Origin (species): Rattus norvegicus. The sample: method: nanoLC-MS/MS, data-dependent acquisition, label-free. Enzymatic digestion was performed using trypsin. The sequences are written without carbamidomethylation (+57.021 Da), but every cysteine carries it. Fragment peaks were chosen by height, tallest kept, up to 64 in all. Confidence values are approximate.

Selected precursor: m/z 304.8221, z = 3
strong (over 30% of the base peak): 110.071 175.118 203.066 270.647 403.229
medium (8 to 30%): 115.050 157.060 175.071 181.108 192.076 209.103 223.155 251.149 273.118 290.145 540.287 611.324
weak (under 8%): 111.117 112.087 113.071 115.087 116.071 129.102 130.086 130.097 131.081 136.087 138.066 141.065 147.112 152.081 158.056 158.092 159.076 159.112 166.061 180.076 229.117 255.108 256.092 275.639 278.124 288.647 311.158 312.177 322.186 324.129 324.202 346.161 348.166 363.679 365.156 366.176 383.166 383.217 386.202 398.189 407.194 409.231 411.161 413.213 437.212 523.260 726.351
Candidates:
1. VSDAHLDR | confident, 99%
Modified residues: none | Molecular formula: C37H61N13O14 | Mass error: -1.8 ppm | Cleavages seen: 7 of 7 | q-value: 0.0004
Annotated peaks:
Imm-H: 110.071
y4^2+: 270.647
y3: 403.229
y1: 175.118
int SD: 203.066
y4: 540.287
int AH: 209.103
y2: 290.145
int SD-CO: 175.071
y5: 611.324
int AH-CO: 181.108
int HL: 251.149
int HL-CO: 223.155
y2-NH3: 273.118
y1-NH3: 158.092
Imm-R-NH3: 112.087
y6^2+: 363.679
y7^2+: 407.194
a2: 159.112
int DAH: 324.129
int SDAH: 411.161
y6: 726.351
y3-NH3: 386.202
int AHL: 322.186
y7-H2O^2+: 398.189
y4-NH3: 523.260
int HLD: 366.176
int LD: 229.117
int DAHL: 437.212